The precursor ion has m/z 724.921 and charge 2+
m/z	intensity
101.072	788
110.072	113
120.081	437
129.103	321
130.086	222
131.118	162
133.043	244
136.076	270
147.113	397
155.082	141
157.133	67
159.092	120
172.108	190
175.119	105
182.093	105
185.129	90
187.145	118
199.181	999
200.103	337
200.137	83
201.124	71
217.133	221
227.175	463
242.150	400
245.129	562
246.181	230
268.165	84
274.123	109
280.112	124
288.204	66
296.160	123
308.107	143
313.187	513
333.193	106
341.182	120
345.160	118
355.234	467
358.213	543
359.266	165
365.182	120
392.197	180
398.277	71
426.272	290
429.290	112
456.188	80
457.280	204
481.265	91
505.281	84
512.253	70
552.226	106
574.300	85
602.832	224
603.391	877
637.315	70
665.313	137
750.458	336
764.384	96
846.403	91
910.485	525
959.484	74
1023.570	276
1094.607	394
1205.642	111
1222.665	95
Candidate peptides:
  ILQAIC[+57.0215]FPFLVK (prob. 99%)
Chemical formula: C71H113N15O15S; Monoisotopic mass: 1447.8261 Da; Share of listed intensity explained: 79%; Backbone bonds with an ion: 9 of 11; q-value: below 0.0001; Protein: cAMP-dependent protein kinase (A0A068Y3S7); Location: 94-105; Neutral mass: 1447.827 Da
Fragment ions: imm(Q) (101.072) | imm(F) (120.081) | y1-H2O+ (129.103) | y1-NH3+ (130.086) | imm(C(cam)) (133.043) | y1+ (147.113) | AI-CO internal (157.133) | QA-CO internal (172.108) | AI internal (185.129) | a2+ (199.181) | QA internal (200.103) | FP-CO internal (217.133) | b2+ (227.175) | LQ internal (242.150) | FP internal (245.129) | y2+ (246.181) | IC[+57.0215] internal (274.123) | C[+57.0215]F-CO internal (280.112) | C[+57.0215]F internal (308.107) | LQA internal (313.187) | AIC[+57.0215] internal (345.160) | b3+ (355.234) | PFL internal (358.213) | y3+ (359.266) | FPF internal (392.197) | a4+ (398.277) | b4+ (426.272) | PFLV internal (457.280) | FPFL internal (505.281) | C[+57.0215]FPF internal (552.226) | y5+ (603.391) | y6+ (750.458) | y7+ (910.485) | y8+ (1023.570) | y9+ (1094.607) | y10-NH3+ (1205.642) | y10+ (1222.665)

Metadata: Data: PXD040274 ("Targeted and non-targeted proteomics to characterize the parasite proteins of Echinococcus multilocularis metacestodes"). Sampled organism(s): Echinococcus multilocularis. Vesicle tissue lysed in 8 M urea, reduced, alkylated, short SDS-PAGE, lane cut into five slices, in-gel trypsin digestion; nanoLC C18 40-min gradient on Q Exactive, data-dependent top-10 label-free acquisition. Conditions of this sample: material: metacestode vesicle tissue; method: nanoLC C18, Q Exactive, data-dependent label-free. Digestion: trypsin. Precursors were fragmented using HCD.